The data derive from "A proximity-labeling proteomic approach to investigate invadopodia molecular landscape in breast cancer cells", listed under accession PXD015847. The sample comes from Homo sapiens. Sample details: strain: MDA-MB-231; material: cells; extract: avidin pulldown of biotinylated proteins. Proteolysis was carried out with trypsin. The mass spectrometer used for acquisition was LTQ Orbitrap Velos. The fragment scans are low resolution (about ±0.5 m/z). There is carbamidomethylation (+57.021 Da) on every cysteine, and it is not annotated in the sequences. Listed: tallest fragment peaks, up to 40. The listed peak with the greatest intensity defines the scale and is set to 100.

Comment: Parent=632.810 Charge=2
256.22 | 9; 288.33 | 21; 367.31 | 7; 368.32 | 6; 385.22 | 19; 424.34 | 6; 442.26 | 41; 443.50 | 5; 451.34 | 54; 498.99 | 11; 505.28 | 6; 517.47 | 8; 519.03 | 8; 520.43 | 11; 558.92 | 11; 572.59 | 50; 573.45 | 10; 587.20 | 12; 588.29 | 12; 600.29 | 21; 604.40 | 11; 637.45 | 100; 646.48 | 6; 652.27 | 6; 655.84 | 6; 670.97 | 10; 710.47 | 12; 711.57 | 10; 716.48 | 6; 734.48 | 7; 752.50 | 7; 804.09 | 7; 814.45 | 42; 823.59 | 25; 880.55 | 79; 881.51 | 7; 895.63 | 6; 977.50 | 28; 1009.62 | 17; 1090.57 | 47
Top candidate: (fo)-NLEGWWYIR
P(correct): 0.90
Alternatives: none close
PTMs: formylation on the N-terminus
Chemical formula: C61H81N15O15
Theoretical neutral mass: 1263.6037 Da
Bonds covered: 7 of 8
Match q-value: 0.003
Source protein: SH3 and PX domain-containing protein 2A (SH3PXD2A, Q5TCZ1)
Location: 299-307
Organism: Homo sapiens
Measured neutral mass: 1263.605 Da
Labelled peaks:
256.22 | 9 = b2; 288.33 | 21 = y2; 367.31 | 7 = b3-H2O; 368.32 | 6 = unassigned; 385.22 | 19 = b3; 424.34 | 6 = b4-H2O; 442.26 | 41 = b4; 443.50 | 5 = unassigned; 451.34 | 54 = y3; 498.99 | 11 = unassigned; 505.28 | 6 = y7++; 517.47 | 8 = unassigned; 519.03 | 8 = unassigned; 520.43 | 11 = unassigned; 558.92 | 11 = unassigned; 572.59 | 50 = unassigned; 573.45 | 10 = unassigned; 587.20 | 12 = unassigned; 588.29 | 12 = unassigned; 600.29 | 21 = unassigned; 604.40 | 11 = unassigned; 637.45 | 100 = y4; 646.48 | 6 = unassigned; 652.27 | 6 = unassigned; 655.84 | 6 = unassigned; 670.97 | 10 = unassigned; 710.47 | 12 = unassigned; 711.57 | 10 = unassigned; 716.48 | 6 = unassigned; 734.48 | 7 = unassigned; 752.50 | 7 = unassigned; 804.09 | 7 = unassigned; 814.45 | 42 = b6; 823.59 | 25 = y5; 880.55 | 79 = y6; 881.51 | 7 = y6 iso1; 895.63 | 6 = unassigned; 977.50 | 28 = b7; 1009.62 | 17 = y7; 1090.57 | 47 = b8